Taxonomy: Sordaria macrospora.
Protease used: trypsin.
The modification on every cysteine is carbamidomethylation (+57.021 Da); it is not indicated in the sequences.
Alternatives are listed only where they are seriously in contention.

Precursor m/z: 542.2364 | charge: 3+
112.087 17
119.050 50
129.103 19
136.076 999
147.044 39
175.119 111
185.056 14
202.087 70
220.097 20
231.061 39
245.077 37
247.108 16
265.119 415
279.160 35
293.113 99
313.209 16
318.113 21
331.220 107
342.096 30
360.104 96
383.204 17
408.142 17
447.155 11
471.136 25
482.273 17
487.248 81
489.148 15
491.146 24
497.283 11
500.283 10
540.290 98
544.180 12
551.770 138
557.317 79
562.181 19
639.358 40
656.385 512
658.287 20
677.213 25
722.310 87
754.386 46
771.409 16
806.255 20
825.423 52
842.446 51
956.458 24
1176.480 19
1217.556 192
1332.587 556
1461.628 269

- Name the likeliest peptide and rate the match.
  YEDDEMADVPERR (99%)

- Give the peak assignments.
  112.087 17 R-NH3 immonium
119.050 50 unassigned
129.103 19 unassigned
136.076 999 Y immonium
147.044 39 unassigned
175.119 111 y1
185.056 14 unassigned
202.087 70 unassigned
220.097 20 unassigned
231.061 39 internal DD
245.077 37 internal ED
247.108 16 unassigned
265.119 415 a2
279.160 35 y4(2+)
293.113 99 b2
313.209 16 y2-H2O
318.113 21 internal MAD
331.220 107 y2
342.096 30 internal EDD-H2O
360.104 96 internal EDD
383.204 17 internal PER
408.142 17 b3
447.155 11 internal DEMA
471.136 25 unassigned
482.273 17 internal VPER
487.248 81 y8(2+)
489.148 15 internal EDDE
491.146 24 internal DDEM
497.283 11 unassigned
500.283 10 unassigned
540.290 98 y4-NH3
544.180 12 unassigned
551.770 138 y9(2+)
557.317 79 y4
562.181 19 unassigned
639.358 40 y5-NH3
656.385 512 y5
658.287 20 y11-NH3(2+)
677.213 25 unassigned
722.310 87 y12-H2O(2+)
754.386 46 y6-NH3
771.409 16 y6
806.255 20 unassigned
825.423 52 y7-NH3
842.446 51 y7
956.458 24 y8-NH3
1176.480 19 unassigned
1217.556 192 y10
1332.587 556 y11
1461.628 269 y12

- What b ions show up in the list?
  b2 and b3.

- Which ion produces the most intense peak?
  The peak at m/z 136.076 belongs to Y immonium, i.e. the immonium ion of tyrosine.

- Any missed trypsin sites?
  1 missed, following R12.

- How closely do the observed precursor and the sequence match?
  That is an error of +2.4 ppm, since the calculated m/z is 542.2351.